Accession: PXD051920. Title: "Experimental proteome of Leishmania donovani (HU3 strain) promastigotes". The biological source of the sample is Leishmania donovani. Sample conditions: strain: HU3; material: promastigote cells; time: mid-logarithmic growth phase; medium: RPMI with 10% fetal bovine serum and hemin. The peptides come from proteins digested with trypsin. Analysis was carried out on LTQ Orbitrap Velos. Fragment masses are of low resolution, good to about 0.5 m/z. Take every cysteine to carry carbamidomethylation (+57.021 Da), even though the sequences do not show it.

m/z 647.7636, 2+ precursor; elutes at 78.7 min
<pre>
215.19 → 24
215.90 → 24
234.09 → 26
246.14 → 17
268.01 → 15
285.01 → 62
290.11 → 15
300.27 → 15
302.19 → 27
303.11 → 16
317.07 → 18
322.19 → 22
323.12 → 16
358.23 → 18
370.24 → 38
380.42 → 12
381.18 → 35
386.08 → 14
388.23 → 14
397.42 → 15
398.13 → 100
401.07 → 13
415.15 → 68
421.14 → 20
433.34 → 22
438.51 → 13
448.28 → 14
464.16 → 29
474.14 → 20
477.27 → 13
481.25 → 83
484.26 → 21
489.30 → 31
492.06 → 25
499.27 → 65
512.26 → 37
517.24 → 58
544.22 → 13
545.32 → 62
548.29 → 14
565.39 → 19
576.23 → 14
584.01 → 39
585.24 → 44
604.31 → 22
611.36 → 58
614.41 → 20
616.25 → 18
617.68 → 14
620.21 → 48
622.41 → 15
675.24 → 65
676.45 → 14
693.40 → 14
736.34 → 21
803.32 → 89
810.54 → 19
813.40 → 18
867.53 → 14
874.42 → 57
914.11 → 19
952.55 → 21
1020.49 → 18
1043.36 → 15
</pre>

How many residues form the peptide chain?
11 amino acid residues.

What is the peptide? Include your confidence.
DSSMAQYMM[Oxidation]SK [fairly high]; DSSMAQYM[Oxidation]MSK [very low]
Same sequence; the site is what is uncertain.

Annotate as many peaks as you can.
803.32: y6, 675.24: y5, 874.42: y7, 620.21: b6, 512.26: y4, 381.18: y3, 464.16: a5, 234.09: y2, 492.06: b5, 474.14: b5-H2O, 421.14: b4, 1043.36: b9-H2O, 290.11: b3